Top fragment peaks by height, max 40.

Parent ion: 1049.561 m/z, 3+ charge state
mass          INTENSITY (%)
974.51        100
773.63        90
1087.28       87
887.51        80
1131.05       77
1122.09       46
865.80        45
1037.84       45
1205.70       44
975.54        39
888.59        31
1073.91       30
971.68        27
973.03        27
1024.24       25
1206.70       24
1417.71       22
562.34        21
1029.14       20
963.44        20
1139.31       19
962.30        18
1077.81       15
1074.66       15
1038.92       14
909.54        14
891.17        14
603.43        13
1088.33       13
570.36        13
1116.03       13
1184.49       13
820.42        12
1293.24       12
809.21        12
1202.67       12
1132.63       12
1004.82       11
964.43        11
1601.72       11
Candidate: [+229.1629]-RLASYWAQPQDALSQEVSPEVWK[+229.1629] [99%]
Modified residues: a TMT 6/10/11-plex tag on the N-terminus and a TMT 6/10/11-plex tag on K23
Formula: C138[13C]8H222N34[15N]2O41
Intensity explained: 71%
Backbone bonds with an ion: 11 of 22
Neutral mass: 3145.661 Da
Ions assigned: y2 = 562.34, b3 = 570.36, b8++ = 603.43, b11++ = 773.63, b12++ = 809.21, b5 = 820.42, b13++ = 865.80, y5 = 887.51, y5 13C = 888.59, y15++ = 971.68, b15++ = 973.03, y6 = 974.51, y6 13C = 975.54, b16++ = 1037.84, b17++ = 1087.28, b18++ = 1131.05, y8 = 1202.67, b8 = 1205.70, b8 13C = 1206.70, b21++ = 1293.24, y10 = 1417.71

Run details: The biological source of the sample is Homo sapiens. Sample conditions: fraction: 17. The proteins had been digested by trypsin. Acquisition details: instrument Orbitrap Fusion Lumos, fragmentation CID. Low-resolution MS/MS; allow 0.5 m/z on fragment masses.